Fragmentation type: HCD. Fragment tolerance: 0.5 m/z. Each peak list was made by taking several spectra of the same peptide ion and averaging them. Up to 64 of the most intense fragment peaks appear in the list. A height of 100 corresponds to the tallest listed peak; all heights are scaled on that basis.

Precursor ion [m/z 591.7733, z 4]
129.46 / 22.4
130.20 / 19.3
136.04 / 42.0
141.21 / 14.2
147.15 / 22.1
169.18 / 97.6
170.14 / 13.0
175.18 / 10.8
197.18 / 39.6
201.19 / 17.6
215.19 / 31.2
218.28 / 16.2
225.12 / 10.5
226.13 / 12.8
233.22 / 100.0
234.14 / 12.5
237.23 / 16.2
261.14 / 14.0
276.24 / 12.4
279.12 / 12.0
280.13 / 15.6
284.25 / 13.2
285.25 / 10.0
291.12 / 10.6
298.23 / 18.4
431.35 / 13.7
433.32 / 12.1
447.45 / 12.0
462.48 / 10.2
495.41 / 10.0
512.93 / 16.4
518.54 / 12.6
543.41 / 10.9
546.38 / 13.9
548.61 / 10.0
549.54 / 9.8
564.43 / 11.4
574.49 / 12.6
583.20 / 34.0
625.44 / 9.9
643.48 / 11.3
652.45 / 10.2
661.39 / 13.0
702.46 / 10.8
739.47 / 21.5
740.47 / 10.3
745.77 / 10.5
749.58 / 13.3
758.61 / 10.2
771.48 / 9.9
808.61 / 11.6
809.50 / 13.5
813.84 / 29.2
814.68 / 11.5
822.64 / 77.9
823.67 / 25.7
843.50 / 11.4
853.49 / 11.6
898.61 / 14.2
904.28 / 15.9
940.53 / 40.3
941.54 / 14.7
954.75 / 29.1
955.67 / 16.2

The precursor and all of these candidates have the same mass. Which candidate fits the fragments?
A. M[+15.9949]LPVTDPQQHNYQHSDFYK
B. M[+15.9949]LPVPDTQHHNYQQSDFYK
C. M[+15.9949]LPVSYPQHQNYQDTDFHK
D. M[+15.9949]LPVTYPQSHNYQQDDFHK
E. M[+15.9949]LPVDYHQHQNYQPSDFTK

Best fit: D

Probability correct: 0.99
What each peak is: 136.04: imm. Y | 147.15: y1 | 233.22: a2 | 261.14: b2 | 284.25: y2 | 431.35: y3 | 546.38: y4 | 661.39: y5 | 822.64: y13++ | 904.28: y14++ | 954.75: y15++